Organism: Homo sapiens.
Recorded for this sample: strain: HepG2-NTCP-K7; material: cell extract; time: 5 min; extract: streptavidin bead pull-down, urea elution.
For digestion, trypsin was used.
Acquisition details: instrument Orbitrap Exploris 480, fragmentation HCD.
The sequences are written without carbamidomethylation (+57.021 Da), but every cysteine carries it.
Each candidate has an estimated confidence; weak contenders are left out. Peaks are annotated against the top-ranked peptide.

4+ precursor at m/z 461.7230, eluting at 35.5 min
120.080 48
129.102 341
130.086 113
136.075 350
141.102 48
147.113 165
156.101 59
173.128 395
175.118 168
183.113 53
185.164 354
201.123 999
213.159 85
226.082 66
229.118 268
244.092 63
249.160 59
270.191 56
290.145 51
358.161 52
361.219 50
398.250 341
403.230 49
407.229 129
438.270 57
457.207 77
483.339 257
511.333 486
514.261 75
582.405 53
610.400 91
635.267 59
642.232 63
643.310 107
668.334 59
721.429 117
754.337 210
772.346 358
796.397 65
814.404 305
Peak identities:
147.113,y1
438.270,y3
229.118,b2
358.161,b3
635.267,b5
129.102,y1-H2O
130.086,y1-NH3
201.123,a2
136.075,Y immonium
Call: DIENYIQDGKDDYKK - 90%
PTMs: none | Calculated mass: 1842.8636 Da | Error: -0.4 ppm | Backbone bonds with an ion: 5 of 14 | Protein: DNA repair protein RAD50 (RAD50, Q92878) | Residues: 960-974 | Organism: Homo sapiens | Measured neutral mass: 1842.863 Da | Residues whose order the peaks leave open: D1-I2, N4-Y5, I6-D12, Y13-K14